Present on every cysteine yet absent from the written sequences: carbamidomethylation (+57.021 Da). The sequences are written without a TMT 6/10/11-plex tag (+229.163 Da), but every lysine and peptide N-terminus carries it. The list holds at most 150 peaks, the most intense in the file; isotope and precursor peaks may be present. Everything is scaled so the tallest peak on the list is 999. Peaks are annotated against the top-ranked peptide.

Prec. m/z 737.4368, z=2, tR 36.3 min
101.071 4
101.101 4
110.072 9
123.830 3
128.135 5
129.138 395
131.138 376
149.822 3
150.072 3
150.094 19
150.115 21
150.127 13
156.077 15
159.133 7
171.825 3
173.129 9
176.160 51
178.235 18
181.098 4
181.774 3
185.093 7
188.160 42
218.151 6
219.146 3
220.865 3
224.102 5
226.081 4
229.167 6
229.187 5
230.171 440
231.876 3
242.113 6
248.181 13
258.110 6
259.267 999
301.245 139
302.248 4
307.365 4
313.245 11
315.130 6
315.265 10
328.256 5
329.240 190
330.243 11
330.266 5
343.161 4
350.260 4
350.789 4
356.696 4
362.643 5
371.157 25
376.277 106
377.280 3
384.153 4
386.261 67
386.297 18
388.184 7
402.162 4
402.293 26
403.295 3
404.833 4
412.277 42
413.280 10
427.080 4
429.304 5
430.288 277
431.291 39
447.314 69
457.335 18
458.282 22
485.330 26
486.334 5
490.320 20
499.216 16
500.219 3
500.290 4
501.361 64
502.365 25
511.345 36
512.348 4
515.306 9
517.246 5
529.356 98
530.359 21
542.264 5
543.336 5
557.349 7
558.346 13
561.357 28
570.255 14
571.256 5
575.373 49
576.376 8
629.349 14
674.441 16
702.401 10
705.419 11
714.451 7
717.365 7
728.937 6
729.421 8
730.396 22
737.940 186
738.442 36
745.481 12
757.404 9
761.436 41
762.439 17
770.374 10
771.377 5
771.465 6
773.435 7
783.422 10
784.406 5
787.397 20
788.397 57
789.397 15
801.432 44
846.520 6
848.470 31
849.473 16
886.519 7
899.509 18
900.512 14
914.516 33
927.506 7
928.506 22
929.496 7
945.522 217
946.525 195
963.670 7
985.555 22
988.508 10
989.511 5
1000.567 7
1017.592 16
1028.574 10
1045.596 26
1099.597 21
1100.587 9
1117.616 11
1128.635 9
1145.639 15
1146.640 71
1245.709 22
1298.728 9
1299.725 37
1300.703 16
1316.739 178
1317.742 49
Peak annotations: 101.071 immonium Q; 128.135 reporter; 129.138 reporter; 131.138 reporter; 224.102 internal-PSG-H2O; 230.171 tag ion; 242.113 internal-PSG; 301.245 a1; 302.248 a1 isotope; 315.130 internal-GEQ; 329.240 b1; 330.243 b1 isotope; 371.157 internal-PSGE; 376.277 y1; 377.280 y1 isotope; 402.162 internal-SGEQ; 402.293 a2; 403.295 a2 isotope; 412.277 b2-H2O; 413.280 b2-H2O isotope; 429.304 y2-H2O; 430.288 b2; 431.291 b2 isotope; 447.314 y2; 499.216 internal-PSGEQ; 500.219 internal-PSGEQ isotope; 501.361 a3; 502.365 a3 isotope; 511.345 b3-H2O; 512.348 b3-H2O isotope; 529.356 b3; 530.359 b3 isotope; 558.346 y3-NH3; 570.255 internal-PSGEQA; 571.256 internal-PSGEQA isotope; 575.373 y3; 576.376 y3 isotope; 761.436 y5; 762.439 y5 isotope; 848.470 y6; 849.473 y6 isotope; 899.509 b7; 900.512 b7 isotope; 927.506 y7-H2O; 945.522 y7; 946.525 y7 isotope; 1145.639 y9
Proposed sequence: VTVPSGEQAK
Estimated probability: 0.99
Mods: only the fixed ones | Calculated monoisotopic mass: 1472.8604 Da | Bond coverage: 8 of 9 | Taxon: Bacillus subtilis | Precursor neutral mass: 1472.859 Da | Residues whose order the peaks leave open: G6-E7

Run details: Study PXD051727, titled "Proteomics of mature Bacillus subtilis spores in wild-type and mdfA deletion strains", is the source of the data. Biological source: Bacillus subtilis PY79. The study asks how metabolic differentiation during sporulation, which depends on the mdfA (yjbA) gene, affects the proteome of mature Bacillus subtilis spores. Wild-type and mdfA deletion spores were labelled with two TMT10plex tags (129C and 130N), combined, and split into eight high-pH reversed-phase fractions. Experimental condition: strain: PY79; material: mature spores; extract: high pH reversed-phase peptide fraction; fraction: 4. Protease for the digest: trypsin. The instrument used was Orbitrap Fusion.